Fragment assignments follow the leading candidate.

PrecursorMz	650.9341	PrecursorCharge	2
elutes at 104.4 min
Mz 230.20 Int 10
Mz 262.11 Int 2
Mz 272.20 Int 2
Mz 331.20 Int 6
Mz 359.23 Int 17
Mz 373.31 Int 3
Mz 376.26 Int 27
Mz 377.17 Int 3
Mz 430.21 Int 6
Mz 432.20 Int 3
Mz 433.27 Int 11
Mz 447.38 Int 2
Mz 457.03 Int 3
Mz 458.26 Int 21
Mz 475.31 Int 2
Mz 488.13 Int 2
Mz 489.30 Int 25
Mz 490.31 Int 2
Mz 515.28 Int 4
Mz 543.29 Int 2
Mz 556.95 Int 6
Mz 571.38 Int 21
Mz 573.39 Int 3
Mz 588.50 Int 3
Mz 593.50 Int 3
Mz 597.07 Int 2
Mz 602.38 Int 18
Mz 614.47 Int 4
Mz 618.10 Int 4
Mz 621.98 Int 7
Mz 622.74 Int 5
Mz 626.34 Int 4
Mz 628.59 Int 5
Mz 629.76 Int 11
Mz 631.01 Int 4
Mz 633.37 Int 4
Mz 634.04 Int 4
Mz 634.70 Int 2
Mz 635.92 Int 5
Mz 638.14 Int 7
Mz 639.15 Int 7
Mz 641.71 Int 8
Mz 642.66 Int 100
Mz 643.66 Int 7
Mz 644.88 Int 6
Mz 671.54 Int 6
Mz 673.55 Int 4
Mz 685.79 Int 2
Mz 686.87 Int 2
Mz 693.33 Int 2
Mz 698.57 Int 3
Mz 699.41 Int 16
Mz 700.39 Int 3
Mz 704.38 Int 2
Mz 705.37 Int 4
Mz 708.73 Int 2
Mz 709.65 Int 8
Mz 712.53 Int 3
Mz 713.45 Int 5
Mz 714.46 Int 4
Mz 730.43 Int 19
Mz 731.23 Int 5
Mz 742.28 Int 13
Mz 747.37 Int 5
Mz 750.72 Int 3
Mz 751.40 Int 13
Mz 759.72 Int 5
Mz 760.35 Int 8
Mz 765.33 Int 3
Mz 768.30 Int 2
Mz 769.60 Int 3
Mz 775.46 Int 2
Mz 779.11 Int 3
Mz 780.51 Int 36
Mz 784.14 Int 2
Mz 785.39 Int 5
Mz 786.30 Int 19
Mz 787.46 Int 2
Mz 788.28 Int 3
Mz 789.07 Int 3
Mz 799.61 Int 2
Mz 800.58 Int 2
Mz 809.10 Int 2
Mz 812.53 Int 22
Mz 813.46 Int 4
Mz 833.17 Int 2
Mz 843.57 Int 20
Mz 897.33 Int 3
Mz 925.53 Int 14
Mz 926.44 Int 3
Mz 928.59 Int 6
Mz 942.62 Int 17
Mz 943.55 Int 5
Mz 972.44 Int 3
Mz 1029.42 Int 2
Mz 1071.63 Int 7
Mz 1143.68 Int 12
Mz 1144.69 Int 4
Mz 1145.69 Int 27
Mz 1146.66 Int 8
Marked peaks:
| m/z | ion |
|---|---|
| 376.26 | y1+ +K[TMT6plex] |
| 489.30 | y2+ +L |
| 602.38 | y3+ +I |
| 730.43 | y4+ +Q |
| 843.57 | y5+ +I |
| 942.62 | y6+ +V |
| 359.23 | b1+ +[TMT6plex]-E |
| 458.26 | b2+ +V |
| 571.38 | b3+ +I |
| 699.41 | b4+ +Q |
| 812.53 | b5+ +I |
| 925.53 | b6+ +L |
| 713.45 | y4-NH3+ |
| 331.20 | a1+ |
| 430.21 | a2+ |
| 543.29 | a3+ |
| 641.71 | prec-H2O++ |
| 377.17 | y1+ isotope |
| 490.31 | y2+ isotope |
| 700.39 | b4+ isotope |
| 813.46 | b5+ isotope |
| 926.44 | b6+ isotope |
| 943.55 | y6+ isotope |
Sequence: [TMT6plex]-EVIQILK[TMT6plex] (prob. 50%); [TMT6plex]-EVIQLIK[TMT6plex] (prob. 50%)
Mass alone cannot separate the I and L versions.
Observed mass: 1299.854 Da

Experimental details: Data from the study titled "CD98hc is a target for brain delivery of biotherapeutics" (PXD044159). The analysed material came from Homo sapiens. enzyme=trypsin. The mass spectrometer used was Orbitrap Fusion, with CID as the fragmentation method. Fragments were measured at unit resolution, so match them within 0.5 m/z.